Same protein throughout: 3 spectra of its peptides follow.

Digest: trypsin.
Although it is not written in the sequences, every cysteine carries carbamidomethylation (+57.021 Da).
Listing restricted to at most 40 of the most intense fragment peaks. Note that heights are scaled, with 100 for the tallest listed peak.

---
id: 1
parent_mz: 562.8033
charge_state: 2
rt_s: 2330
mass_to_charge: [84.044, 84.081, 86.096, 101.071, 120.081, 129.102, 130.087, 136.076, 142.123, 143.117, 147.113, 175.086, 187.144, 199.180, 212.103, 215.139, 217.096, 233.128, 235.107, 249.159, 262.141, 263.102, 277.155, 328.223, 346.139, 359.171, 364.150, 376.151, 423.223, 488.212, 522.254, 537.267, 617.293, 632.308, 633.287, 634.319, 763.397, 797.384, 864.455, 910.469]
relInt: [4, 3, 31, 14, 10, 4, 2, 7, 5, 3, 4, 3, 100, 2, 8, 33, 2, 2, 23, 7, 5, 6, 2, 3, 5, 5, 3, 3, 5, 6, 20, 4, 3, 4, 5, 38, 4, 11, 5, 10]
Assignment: TIIYPNFEK - 0.99
Marked peaks:
m/z 187.144: a2
m/z 634.319: y5
m/z 215.139: b2
m/z 86.096: Imm-L/I
m/z 797.384: y6
m/z 120.081: Imm-F
m/z 910.469: y7
m/z 212.103: internal PN
m/z 249.159: internal IY-CO
m/z 136.076: Imm-Y
m/z 488.212: internal PNFE
m/z 423.223: y3
m/z 359.171: internal PNF
m/z 129.102: y1-H2O
m/z 537.267: y4
m/z 84.044: Imm-E-H2O
m/z 147.113: y1
m/z 617.293: y5-NH3
m/z 328.223: b3
m/z 84.081: Imm-K-NH3
m/z 130.087: y1-NH3
m/z 277.155: internal IY

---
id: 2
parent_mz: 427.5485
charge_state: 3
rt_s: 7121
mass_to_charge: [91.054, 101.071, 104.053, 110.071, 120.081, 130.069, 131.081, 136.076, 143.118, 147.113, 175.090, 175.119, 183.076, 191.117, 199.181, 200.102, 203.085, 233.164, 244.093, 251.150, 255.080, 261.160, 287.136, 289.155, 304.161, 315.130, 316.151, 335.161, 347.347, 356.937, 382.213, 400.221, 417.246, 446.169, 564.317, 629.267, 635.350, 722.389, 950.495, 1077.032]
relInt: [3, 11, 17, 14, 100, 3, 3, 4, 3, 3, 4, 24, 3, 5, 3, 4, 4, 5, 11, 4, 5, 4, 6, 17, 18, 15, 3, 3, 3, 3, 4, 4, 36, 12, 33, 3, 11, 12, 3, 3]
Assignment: MAQDLSAFLER - 0.99
Marked peaks:
m/z 120.081: Imm-F
m/z 417.246: y3
m/z 564.317: y4
m/z 175.119: y1
m/z 304.161: y2
m/z 104.053: Imm-M
m/z 315.130: internal AQD
m/z 722.389: y6
m/z 446.169: b4
m/z 244.093: internal QD
m/z 101.071: Imm-Q
m/z 635.350: y5
m/z 287.136: y2-NH3
m/z 233.164: internal FL-CO
m/z 203.085: b2
m/z 175.090: a2
m/z 200.102: internal AQ
m/z 261.160: internal FL
m/z 400.221: y3-NH3
m/z 950.495: y8
m/z 629.267: b6-NH3
m/z 316.151: internal DLS

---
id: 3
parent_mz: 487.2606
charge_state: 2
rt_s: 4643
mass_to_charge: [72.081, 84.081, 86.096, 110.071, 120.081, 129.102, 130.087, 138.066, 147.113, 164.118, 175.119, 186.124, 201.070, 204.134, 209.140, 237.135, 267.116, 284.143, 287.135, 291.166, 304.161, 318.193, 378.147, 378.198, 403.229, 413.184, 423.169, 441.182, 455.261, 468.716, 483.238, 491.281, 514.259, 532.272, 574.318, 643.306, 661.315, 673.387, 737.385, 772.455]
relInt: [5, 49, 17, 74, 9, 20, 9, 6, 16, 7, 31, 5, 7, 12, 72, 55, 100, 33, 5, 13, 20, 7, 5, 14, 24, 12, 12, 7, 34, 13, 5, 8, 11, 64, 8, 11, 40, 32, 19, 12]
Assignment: HVVM(ox)ISSGK - 0.99
Marked peaks:
m/z 110.071: Imm-H
m/z 209.140: a2
m/z 237.135: b2
m/z 84.081: Imm-K-NH3
m/z 455.261: parent-CH4SO²⁺
m/z 673.387: y7-CH4SO
m/z 129.102: y1-H2O
m/z 737.385: y7
m/z 86.096: Imm-L/I
m/z 147.113: y1
m/z 378.198: y4
m/z 291.166: y3
m/z 204.134: y2
m/z 772.455: y8-CH4SO
m/z 130.087: y1-NH3
m/z 574.318: y6-CH4SO
m/z 491.281: y5
m/z 318.193: b3-H2O
m/z 483.238: b4
m/z 72.081: Imm-V
m/z 186.124: y2-H2O

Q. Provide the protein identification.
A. Iron-sulfur cluster carrier protein (mrp, O24999, Helicobacter pylori).

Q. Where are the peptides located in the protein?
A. TIIYPNFEK (13-21), HVVMISSGK (98-106), MAQDLSAFLER (336-346).

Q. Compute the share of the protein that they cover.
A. 29 of 368 residues covered (8%).